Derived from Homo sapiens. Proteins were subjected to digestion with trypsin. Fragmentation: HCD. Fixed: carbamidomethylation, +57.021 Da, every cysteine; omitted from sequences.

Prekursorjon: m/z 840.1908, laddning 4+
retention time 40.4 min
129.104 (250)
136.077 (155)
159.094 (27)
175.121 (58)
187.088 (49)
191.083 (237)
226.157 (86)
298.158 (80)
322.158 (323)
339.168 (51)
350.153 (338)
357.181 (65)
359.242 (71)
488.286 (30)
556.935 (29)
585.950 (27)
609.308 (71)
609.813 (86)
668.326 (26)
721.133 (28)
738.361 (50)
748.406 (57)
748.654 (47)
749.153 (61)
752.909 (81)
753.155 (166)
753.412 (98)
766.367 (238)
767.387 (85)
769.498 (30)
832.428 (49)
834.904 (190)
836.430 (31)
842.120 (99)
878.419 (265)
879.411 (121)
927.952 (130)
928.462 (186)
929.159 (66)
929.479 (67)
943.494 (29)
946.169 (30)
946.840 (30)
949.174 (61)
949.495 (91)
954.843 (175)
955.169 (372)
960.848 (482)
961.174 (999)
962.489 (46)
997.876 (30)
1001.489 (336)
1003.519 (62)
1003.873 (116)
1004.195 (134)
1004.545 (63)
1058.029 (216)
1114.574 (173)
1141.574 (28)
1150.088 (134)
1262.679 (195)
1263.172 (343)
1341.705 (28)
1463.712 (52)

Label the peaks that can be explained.
- y1, 175.121
- y3, 359.242
- y4, 488.286
- y10^2+, 609.308
- y14^2+, 766.367
- y15^2+, 834.904
- y15^3+, 556.935
- y16^2+, 878.419
- y16^3+, 585.950
- y17^2+, 927.952
- y18^2+, 1001.489
- y19^2+, 1058.029
- y20^2+, 1114.574
- y21^2+, 1150.088
- y23^2+, 1262.679
- y23^3+, 842.120
- y25^2+, 1341.705
- y27^3+, 960.848
- y28^4+, 752.909
- b2, 350.153
- y21-NH3^2+, 1141.574
- a2, 322.158
- int KP, 226.157
- int PTGT, 357.181
- imm(Y), 136.077
- imm(W), 159.094
- y10^2+ iso1, 609.813
- y28^4+ iso1, 753.155
- y28^4+ iso2, 753.412
- y17^2+ iso1, 928.462
- y23^2+ iso1, 1263.172

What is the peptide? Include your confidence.
YWKPTGTPKALIFVSHGAGEHSGRYEELAR (high)